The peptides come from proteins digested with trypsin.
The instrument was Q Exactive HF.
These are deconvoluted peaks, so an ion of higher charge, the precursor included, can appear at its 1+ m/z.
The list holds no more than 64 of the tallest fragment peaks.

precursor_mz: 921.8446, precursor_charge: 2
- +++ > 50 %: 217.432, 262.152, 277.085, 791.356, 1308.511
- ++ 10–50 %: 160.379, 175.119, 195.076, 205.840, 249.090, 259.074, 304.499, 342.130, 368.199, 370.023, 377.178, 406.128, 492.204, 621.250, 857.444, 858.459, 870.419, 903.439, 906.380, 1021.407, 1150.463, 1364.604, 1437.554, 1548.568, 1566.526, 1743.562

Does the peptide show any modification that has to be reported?
Reportable modification: yes; oxidation on M1 and deamidation on N9.

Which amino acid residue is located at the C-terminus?
Arginine, written R.

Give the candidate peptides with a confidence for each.
M[+15.9949]EEEGTEDN[+0.9840]GLEDDSR, very strong

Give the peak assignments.
- 175.119: y1 +R
- 262.152: y2 +S
- 377.178: y3 +D
- 492.204: y4 +D
- 621.250: y5 +E
- 791.356: y7 +GL
- 906.380: y8 +N[+0.9840]
- 1021.407: y9 +D
- 1150.463: y10 +E
- 1308.511: y12 +GT
- 1437.554: y13 +E
- 277.085: b2 +M[+15.9949]E
- 406.128: b3 +E
- 259.074: b2-H2O
- 342.130: b3-CH4SO
- 249.090: a2

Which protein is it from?
Scaffold attachment factor B2 (SAFB2, Q14151), residues 95 to 110.

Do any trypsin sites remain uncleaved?
Zero.

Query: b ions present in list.
b2 and b3.